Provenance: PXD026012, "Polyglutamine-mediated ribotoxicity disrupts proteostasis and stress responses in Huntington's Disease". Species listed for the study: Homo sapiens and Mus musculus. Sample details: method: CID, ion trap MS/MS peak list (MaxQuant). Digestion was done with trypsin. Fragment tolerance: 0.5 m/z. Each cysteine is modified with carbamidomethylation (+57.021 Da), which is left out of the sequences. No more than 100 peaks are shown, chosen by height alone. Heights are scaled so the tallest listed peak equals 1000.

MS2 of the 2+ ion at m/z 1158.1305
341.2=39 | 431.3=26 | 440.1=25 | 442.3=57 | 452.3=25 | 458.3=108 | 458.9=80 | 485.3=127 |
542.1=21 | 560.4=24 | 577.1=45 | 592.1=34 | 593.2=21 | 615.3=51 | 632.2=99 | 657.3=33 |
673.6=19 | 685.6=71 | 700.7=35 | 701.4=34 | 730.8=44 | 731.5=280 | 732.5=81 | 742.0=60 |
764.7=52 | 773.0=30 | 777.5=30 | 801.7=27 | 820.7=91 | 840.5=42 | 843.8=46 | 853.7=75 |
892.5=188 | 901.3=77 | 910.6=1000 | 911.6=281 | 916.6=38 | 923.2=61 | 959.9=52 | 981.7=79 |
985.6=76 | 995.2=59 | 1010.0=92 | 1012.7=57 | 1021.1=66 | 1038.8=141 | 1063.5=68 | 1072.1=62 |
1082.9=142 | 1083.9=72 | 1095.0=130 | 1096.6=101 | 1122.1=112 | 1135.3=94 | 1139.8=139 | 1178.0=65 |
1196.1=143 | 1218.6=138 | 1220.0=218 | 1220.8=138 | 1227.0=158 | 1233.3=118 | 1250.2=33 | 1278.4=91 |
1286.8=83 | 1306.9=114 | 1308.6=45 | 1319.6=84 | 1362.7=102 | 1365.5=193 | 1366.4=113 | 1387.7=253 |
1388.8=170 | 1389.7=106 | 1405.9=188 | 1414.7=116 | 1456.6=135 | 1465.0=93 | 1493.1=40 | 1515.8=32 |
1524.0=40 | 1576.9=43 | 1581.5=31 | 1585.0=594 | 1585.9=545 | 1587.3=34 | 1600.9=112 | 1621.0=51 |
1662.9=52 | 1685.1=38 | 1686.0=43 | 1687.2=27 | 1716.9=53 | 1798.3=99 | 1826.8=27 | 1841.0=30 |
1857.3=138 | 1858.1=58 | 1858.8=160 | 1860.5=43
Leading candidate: [Carbamyl]-QLAEFVPLDYSVPIEIPTIK
Reliability: low, 40%
Competing matches: another sequence or form (low, 60%)
Precursor neutral mass: 2314.246 Da
Labelled peaks: 458.3 y4+; 700.7 y6+; 910.6 y8+; 1585.0 y14+; 485.3 b4+; 731.5 b6+; 1405.9 b12+; 1858.1 b16+; 615.3 b5-NH3+; 1841.0 b16-NH3+; 732.5 b6+ isotope; 911.6 y8+ isotope; 1585.9 y14+ isotope